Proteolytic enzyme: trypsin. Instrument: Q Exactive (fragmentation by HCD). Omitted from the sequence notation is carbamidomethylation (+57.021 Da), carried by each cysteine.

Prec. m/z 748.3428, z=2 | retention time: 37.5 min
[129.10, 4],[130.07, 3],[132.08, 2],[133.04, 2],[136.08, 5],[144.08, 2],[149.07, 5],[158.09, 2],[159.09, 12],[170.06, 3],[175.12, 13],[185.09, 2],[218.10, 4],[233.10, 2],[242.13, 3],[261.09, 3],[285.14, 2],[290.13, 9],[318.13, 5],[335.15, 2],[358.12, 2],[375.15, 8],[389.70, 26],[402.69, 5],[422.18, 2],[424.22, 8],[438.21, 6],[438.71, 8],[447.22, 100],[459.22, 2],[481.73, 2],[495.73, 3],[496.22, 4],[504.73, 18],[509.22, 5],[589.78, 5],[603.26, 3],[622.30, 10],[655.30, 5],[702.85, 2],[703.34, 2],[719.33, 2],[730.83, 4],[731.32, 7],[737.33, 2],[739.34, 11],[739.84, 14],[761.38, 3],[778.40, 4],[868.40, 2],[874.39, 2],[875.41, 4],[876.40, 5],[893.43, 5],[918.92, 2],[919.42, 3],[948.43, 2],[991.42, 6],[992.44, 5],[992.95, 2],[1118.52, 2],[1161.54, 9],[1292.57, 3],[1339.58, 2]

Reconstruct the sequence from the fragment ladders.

The precursor appears at m/z 748.3428 with charge 2+; its neutral mass is 1494.671 Da.

The y series is read from the C-terminus and starts from water plus a proton (19.018):
y1 175.12: +156.10 = R
y2 335.15: +160.03 = C(+57.02)
y3 422.18: +87.03 = S
y4 509.22: +87.04 = S
y5 622.30: +113.08 = L/I
y6 778.40: +156.10 = R
y7 893.43: +115.03 = D
How far from the last y ion to MH+? 602.25 = an unassigned stretch

Starting from a proton (1.007), the b series reads from the N-terminus:
b2 318.13: +317.12 = possibly M + W
b3 375.15: +57.02 = G
b5 603.26: +228.11 = possibly D + L/I, or E + V, or M + P
b7 874.39: +271.13 = possibly D + R
b 1161.54: +287.15 = possibly M + R
Subtract the last b ion from the whole peptide (MH+, less water): 316.13 = possibly C(+57.02) + R

Reading, N- to C-terminus: [317.12 Da]G[228.11 Da]DRLSSCR (unresolved stretches are given as masses). Each L may be isoleucine.

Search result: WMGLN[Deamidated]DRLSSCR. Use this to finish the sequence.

WM weighs 317.120, for the gap of 317.12.
LN[Deamidated] weighs 228.111, for the gap of 228.11.
Whole peptide: calculated 1494.671 Da, measured 1494.671.

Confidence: confident
Fragment annotation: {"175.12": "y1", "335.15": "y2", "422.18": "y3", "509.22": "y4", "622.30": "y5", "778.40": "y6", "389.70": "y6²⁺", "893.43": "y7", "447.22": "y7²⁺", "504.73": "y8²⁺", "589.78": "y10²⁺", "655.30": "y11²⁺", "318.13": "b2", "375.15": "b3", "603.26": "b5", "874.39": "b7", "1161.54": "b10", "158.09": "y1-NH3", "761.38": "y6-NH3", "875.41": "y7-H2O", "876.40": "y7-NH3", "438.21": "y7-H2O²⁺", "438.71": "y7-NH3²⁺", "991.42": "y8-NH3", "495.73": "y8-H2O²⁺", "496.22": "y8-NH3²⁺", "1292.57": "y11-NH3", "290.13": "a2", "739.34": "prec-H2O²⁺", "739.84": "prec-NH3²⁺", "133.04": "immonium C(cam)", "159.09": "immonium W"}